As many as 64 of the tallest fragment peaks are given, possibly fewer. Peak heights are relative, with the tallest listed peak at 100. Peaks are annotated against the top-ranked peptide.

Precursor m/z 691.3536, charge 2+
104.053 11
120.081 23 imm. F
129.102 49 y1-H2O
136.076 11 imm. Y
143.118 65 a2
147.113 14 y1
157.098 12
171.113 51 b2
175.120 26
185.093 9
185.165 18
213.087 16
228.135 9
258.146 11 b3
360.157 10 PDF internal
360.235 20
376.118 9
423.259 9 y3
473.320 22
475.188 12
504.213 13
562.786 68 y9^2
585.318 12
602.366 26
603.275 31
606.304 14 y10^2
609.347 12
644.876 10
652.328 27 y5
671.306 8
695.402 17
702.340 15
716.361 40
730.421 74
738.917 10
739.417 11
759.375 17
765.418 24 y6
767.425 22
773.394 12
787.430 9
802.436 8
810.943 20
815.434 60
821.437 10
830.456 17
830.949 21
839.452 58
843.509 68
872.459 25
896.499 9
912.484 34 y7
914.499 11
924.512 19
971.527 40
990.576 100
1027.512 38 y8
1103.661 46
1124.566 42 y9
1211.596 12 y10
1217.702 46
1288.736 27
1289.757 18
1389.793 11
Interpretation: GLSPDFINDYLK [99%]
PTMs: none | Calculated monoisotopic mass: 1380.6925 Da | Intensity explained: 31% | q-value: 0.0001 | Measured neutral mass: 1380.693 Da
Probable co-eluting peptide: LVKDEMVVGLGSGSTANLFIQELGKR, 4+, precursor 691.13. Ions: y1 175.12; y3 360.24; y4 473.32; y5 602.37; y6 730.42; b7 815.43; y7 843.51; b8 914.50; b9 971.53; y8 990.58; y9 1103.66; y10 1217.70; y11 1288.74; y12 1389.79

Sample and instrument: The study covers Nitratidesulfovibrio vulgaris str. Hildenborough and Methanococcus maripaludis S2. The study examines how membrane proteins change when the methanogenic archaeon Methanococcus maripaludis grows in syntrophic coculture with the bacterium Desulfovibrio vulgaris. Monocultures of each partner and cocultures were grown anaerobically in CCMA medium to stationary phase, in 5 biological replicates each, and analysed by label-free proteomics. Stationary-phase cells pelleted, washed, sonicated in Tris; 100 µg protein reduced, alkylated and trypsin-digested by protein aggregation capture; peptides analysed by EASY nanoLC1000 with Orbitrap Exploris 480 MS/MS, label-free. The sample: treatment: monoculture; material: whole cells; medium: CCMA medium, anaerobic, 37 °C; time: stationary phase. Protease: trypsin. Setup: Orbitrap Exploris 480, HCD.